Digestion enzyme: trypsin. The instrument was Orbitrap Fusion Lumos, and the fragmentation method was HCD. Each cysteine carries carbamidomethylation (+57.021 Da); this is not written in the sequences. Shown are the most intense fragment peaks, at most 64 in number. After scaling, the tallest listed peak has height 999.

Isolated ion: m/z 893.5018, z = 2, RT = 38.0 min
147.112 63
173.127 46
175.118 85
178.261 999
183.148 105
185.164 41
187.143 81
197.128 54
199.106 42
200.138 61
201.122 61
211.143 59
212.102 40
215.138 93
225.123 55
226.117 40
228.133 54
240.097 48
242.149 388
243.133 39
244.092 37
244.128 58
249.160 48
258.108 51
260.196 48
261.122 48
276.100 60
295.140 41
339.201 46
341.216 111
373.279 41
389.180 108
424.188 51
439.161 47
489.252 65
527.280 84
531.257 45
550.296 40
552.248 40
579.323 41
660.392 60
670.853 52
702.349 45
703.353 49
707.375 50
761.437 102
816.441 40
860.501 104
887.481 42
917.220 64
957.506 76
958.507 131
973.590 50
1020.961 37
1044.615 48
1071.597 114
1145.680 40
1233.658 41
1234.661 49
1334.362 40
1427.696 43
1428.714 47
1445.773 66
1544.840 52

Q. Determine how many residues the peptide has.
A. Residue count: 17.

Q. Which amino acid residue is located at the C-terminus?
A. Residue: lysine (K).

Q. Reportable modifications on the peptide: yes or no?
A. No.

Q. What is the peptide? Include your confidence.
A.
- IQVEGNTAIVTGTEILK [0.99]

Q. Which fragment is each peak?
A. {"b2": 242.15, "b3": 341.22, "y8": 860.50, "y7": 761.44, "b5": 527.28, "y14": 1445.77, "y1": 147.11, "y6": 660.39, "b2-NH3": 225.12, "y15": 1544.84, "y9": 973.59, "y2": 260.20, "y3": 373.28, "y11": 1145.68}
Probably mixed in: YIM[Oxidation]QYIAAITNPSQR (2+, m/z 892.95): y1 175.12, b3 424.19, b4 552.25, y6 702.35, y9 957.51, y11 1233.66